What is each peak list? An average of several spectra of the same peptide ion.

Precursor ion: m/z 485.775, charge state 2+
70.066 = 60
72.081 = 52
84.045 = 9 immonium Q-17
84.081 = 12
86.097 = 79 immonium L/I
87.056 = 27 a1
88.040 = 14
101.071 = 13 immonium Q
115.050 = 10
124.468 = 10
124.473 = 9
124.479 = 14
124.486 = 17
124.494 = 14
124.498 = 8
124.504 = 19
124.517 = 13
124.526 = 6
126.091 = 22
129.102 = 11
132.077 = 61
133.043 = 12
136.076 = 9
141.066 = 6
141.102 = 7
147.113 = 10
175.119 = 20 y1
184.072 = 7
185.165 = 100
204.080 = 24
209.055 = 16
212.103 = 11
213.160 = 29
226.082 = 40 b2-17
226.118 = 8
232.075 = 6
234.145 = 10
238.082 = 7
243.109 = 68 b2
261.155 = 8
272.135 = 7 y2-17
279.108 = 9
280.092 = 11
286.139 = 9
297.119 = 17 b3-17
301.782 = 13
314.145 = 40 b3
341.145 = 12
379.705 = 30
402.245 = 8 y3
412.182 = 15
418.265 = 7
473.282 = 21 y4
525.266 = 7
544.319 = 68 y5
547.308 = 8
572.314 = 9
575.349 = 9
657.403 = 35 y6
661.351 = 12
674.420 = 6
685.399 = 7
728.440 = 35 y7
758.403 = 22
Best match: NQAIAALNR - almost certain, 99%
Elemental formula: C40H71N15O13 | Matched intensity: 38% | Bond coverage: 6 of 8 | Source protein: Chromosome partition protein MukB (mukB, P22523) | Protein's organism: Escherichia coli | Order not fixed by the main ion series: N1-Q2, L7-N8

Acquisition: Organism of origin: Escherichia coli. Frag. method: HCD.